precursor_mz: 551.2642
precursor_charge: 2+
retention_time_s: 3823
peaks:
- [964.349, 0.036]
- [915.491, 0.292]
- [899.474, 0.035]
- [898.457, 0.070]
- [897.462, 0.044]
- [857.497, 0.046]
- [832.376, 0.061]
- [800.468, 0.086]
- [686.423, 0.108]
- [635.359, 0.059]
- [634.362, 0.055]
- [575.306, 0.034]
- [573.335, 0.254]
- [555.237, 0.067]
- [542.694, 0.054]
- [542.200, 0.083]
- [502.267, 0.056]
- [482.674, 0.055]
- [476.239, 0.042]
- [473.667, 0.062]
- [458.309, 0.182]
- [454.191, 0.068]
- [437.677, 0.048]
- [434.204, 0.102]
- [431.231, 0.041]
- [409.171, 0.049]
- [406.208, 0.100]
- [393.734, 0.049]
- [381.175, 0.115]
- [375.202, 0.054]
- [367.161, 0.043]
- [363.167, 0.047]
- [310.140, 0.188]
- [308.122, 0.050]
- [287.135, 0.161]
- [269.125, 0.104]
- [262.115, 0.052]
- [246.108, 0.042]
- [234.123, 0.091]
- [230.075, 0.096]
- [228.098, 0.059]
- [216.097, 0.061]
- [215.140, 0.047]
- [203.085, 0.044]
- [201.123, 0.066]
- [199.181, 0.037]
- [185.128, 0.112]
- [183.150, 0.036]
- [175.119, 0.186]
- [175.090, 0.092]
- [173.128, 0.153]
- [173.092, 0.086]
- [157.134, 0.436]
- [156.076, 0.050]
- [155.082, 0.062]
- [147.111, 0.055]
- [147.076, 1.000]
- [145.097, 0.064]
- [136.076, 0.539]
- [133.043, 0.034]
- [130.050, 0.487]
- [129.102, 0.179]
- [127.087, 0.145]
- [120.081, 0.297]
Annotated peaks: [(147.08, "y1 +Q"), (310.14, "y2 +Y"), (367.16, "y3 +G"), (454.19, "y4 +S"), (555.24, "y5 +T"), (173.09, "b2 +AT"), (287.14, "b3 +N"), (434.20, "b4 +F"), (130.05, "y1-17"), (155.08, "b2-18"), (269.13, "b3-18"), (145.10, "a2"), (406.21, "a4"), (215.14, "int(LT)"), (216.10, "int(TN)"), (228.10, "int(TSG-18)"), (246.11, "int(TSG)"), (308.12, "int(SGY)"), (363.17, "int(TNF)"), (375.20, "int(NFL)"), (409.17, "int(TSGY)"), (120.08, "imm. F"), (136.08, "imm. Y")]
Match: ATNFLTSGYQ
Estimated confidence: 99%
PTMs: none
Chemical formula: C49H72N12O17
Calculated mass: 1100.5138 Da
Precursor mass error: +0.0 ppm
Explained intensity: 50%
Measured neutral mass: 1100.514 Da
Order not fixed by the main ion series: A1-T2

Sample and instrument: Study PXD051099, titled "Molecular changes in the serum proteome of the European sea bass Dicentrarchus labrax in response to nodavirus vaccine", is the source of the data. organism=Dicentrarchus labrax. Sample details: material: blood serum. Digested with trypsin. Source instrument: Orbitrap Exploris 480.